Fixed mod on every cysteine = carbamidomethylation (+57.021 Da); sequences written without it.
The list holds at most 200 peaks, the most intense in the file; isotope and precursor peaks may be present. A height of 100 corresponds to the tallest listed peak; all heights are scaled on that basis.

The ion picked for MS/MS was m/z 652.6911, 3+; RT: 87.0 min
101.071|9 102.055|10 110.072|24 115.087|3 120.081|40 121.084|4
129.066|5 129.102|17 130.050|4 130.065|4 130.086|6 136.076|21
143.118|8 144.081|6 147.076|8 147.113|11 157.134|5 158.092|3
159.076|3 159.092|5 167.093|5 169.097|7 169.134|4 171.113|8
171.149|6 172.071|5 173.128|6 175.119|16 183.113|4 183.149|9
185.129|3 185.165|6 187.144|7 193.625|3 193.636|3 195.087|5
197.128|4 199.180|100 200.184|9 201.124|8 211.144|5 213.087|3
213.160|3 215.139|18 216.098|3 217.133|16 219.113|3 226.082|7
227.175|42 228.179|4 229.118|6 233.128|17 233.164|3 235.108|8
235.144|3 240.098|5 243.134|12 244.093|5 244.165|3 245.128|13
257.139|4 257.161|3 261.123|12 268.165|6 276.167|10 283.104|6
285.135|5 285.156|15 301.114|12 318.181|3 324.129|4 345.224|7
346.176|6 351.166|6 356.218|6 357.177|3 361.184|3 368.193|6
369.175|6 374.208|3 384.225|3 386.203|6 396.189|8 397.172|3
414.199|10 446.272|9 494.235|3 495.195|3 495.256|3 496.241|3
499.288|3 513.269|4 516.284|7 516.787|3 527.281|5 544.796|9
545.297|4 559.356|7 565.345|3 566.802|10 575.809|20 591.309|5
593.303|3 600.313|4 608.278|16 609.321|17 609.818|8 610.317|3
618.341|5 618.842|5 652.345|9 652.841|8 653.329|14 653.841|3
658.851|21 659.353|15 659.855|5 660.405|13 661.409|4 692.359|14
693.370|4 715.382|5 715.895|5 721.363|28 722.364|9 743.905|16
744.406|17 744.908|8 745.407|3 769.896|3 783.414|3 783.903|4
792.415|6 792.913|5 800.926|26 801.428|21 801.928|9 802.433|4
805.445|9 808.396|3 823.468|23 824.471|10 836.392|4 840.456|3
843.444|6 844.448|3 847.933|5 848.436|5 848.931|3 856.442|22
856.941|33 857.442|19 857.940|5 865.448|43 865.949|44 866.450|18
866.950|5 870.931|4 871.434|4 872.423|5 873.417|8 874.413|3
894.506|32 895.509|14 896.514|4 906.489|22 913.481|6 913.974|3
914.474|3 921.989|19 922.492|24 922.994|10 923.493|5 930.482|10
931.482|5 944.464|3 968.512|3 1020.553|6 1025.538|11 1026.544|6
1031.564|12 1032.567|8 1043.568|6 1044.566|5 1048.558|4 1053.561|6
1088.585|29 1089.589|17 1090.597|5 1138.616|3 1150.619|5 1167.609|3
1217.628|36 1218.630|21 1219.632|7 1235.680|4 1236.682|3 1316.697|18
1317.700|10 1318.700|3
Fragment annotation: 175.119 [y1] | 345.224 [y3] | 446.272 [y4] | 559.356 [y5] | 660.405 [y6] | 823.468 [y7] | 894.506 [y8] | 1031.564 [y9] | 516.284 [y9^2] | 1088.585 [y10] | 544.796 [y10^2] | 1217.628 [y11] | 609.321 [y11^2] | 1316.697 [y12] | 658.851 [y12^2] | 743.905 [y14^2] | 800.926 [y15^2] | 865.448 [y16^2] | 921.989 [y17^2] | 227.175 [b2] | 356.218 [b3] | 527.281 [b5] | 158.092 [y1-NH3] | 600.313 [y11-H2O^2] | 792.415 [y15-NH3^2] | 856.442 [y16-H2O^2] | 856.941 [y16-NH3^2] | 913.481 [y17-NH3^2] | 199.180 [a2] | 499.288 [a5] | 143.118 [internal-GL-CO] | 159.076 [internal-TG] | 167.093 [internal-GH-CO] | 171.113 [internal-GL] | 172.071 [internal-NG] | 185.165 [internal-LV-CO] | 187.144 [internal-TL-CO] | 195.087 [internal-GH] | 197.128 [internal-TL-H2O] | 201.124 [internal-VE-CO] | 213.160 [internal-LV] | 215.139 [internal-TL] | 216.098 [internal-EN-CO] | 226.082 [internal-EN-H2O] | 229.118 [internal-VE] | 235.108 [internal-AY] | 243.134 [internal-LE] | 244.093 [internal-EN] | 283.104 [internal-ENG-H2O] | 285.156 [internal-NGL] | 301.114 [internal-ENG] | 324.129 [internal-EGH] | 357.177 [internal-LEN] | 384.225 [internal-NGLV] | 414.199 [internal-LENG] | 102.055 [imm(E)] | 110.072 [imm(H)] | 136.076 [imm(Y)] | 200.184 [a2 isotope] | 228.179 [b2 isotope] | 516.787 [y9^2 isotope] | 545.297 [y10^2 isotope] | 609.818 [y11^2 isotope] | 610.317 [y11^2 2nd isotope] | 659.353 [y12^2 isotope] | 659.855 [y12^2 2nd isotope] | 661.409 [y6 isotope] | 744.406 [y14^2 isotope] | 744.908 [y14^2 2nd isotope] | 745.407 [y14^2 3rd isotope] | 792.913 [y15-NH3^2 isotope] | 801.428 [y15^2 isotope] | 801.928 [y15^2 2nd isotope] | 802.433 [y15^2 3rd isotope] | 824.471 [y7 isotope] | 857.442 [y16-NH3^2 isotope] | 857.940 [y16-NH3^2 2nd isotope] | 865.949 [y16^2 isotope] | 866.450 [y16^2 2nd isotope] | 866.950 [y16^2 3rd isotope] | 895.509 [y8 isotope] | 896.514 [y8 2nd isotope] | 922.492 [y17^2 isotope] | 922.994 [y17^2 2nd isotope] | 923.493 [y17^2 3rd isotope] | 1032.567 [y9 isotope] | 1089.589 [y10 isotope] | 1090.597 [y10 2nd isotope] | 1218.630 [y11 isotope] | 1219.632 [y11 2nd isotope] | 1317.700 [y12 isotope] | 1318.700 [y12 2nd isotope]
Ranking: {"ILENGLVEGHAYTLTGIR": 0.99}
Modifications: none; Theoretical neutral mass: 1955.0476 Da; Error: +2.0 ppm; Protein: Calpain-14 (CAPN14, A8MX76); Protein's organism: Homo sapiens; Neutral mass: 1955.051 Da; Residues whose order the peaks leave open: G16-I17

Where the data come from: Sample source (organism): Homo sapiens. Conditions of this sample: material: saliva; clinical group: healthy; fraction: 2. Protease for the digest: trypsin. Fragmentation was carried out by HCD.